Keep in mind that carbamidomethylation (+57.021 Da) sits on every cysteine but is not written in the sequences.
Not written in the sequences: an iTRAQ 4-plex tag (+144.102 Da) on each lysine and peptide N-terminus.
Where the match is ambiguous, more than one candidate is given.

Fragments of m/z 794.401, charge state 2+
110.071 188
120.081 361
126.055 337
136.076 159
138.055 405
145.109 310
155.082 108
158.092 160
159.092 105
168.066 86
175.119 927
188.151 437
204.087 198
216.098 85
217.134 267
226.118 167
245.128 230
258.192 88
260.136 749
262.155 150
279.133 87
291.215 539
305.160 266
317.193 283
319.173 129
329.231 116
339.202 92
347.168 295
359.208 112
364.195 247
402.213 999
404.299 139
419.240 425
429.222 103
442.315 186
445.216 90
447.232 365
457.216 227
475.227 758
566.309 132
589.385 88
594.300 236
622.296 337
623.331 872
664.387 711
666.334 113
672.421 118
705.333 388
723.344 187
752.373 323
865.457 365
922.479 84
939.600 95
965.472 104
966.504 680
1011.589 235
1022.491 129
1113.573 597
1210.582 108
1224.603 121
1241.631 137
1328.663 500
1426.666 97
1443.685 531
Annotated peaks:
mz,ion
175.119,y1+
419.240,y3+
566.309,y4+
623.331,y5+
752.373,y6+
865.457,y7+
966.504,y8+
1113.573,y9+
1241.631,y10+
1328.663,y11+
260.136,b1+
347.168,b2+
475.227,b3+
622.296,b4+
723.344,b5+
965.472,b7+
1022.491,b8+
158.092,y1-NH3+
305.160,y2-NH3+
402.213,y3-NH3+
1224.603,y10-NH3+
457.216,b3-H2O+
705.333,b5-H2O+
319.173,a2+
447.232,a3+
594.300,a4+
216.098,internal SQ
217.134,internal FP-CO
245.128,internal FP
120.081,immonium F
145.109,cleaved tag
Proposed peptide: DSQFTLEGFPFR - 0.99
Modified residues: only the fixed ones; Molecular formula: C71[13C]3H106N17[15N]O21; Calculated monoisotopic mass: 1586.7851 Da; Intensity explained: 64%; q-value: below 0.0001; Measured neutral mass: 1586.787 Da; Stretches of unproven order: P10-F11

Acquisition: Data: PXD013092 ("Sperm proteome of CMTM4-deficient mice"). Sample origin: Mus musculus. Protein cleavage by trypsin. Analysis was carried out on Q Exactive.